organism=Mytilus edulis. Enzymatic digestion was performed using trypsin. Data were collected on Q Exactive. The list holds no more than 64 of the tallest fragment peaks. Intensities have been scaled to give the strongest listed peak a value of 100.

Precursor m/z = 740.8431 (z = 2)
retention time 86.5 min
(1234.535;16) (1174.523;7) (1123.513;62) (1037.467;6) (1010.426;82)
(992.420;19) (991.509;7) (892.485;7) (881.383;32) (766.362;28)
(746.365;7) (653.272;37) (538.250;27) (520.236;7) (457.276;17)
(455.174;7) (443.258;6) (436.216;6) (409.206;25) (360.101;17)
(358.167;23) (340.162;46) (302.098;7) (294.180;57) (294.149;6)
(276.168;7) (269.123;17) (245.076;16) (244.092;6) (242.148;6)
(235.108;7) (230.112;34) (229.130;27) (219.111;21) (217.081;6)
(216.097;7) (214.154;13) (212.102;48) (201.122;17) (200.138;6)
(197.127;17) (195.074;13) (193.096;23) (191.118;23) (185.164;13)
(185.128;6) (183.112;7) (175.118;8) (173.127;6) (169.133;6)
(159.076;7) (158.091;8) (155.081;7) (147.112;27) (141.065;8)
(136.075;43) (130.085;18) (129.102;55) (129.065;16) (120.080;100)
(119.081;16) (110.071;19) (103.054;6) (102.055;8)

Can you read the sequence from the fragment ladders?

At charge 2+, a precursor m/z of 740.8431 gives a neutral mass of 1479.672 Da.

For the y series, read from the C-terminus and start from water plus a proton (19.018):
y1 147.112: +128.094 = K
y2 294.180: +147.068 = F
y3 409.206: +115.026 = D
y4 538.250: +129.044 = E
y5 653.272: +115.022 = D
y6 766.362: +113.090 = L/I
y7 881.383: +115.021 = D
y8 1010.426: +129.043 = E
y9 1123.513: +113.087 = L/I
Gap between the last y ion and the whole peptide (MH+): 357.17 = a stretch that the mass alone does not identify

For the b series, read from the N-terminus and start from a proton (1.007):
b? 129.065: +128.058 = a mass that would fit Q, or A + G
b? 230.112: +101.047 = T
b? 358.167: +128.055 = Q

These singly charged ions give only part of the sequence: [128.058]TQLEDLDEDFK. Any L could be I.

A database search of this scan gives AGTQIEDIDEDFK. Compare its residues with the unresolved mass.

AG accounts for the 128.058 gap (calc. 128.059).
Peptide mass: 1479.673 Da (calculated).

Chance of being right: 99%
Fragment assignments:
imm(E) 102.06
imm(F) 120.08
b2 129.07
y1-H2O 129.10
y1-NH3 130.09
internal GT-H2O 141.07
y1 147.11
internal GT 159.08
b3-H2O 212.10
internal QI-CO 214.15
internal ED-CO 217.08
b3 230.11
internal QI 242.15
internal ED 245.08
y2-H2O 276.17
y2 294.18
b4-H2O 340.16
b4 358.17
internal DED 360.10
y3 409.21
y4-H2O 520.24
y4 538.25
y5 653.27
y6 766.36
y7 881.38
y8-H2O 992.42
y8 1010.43
y9 1123.51
y10-NH3 1234.54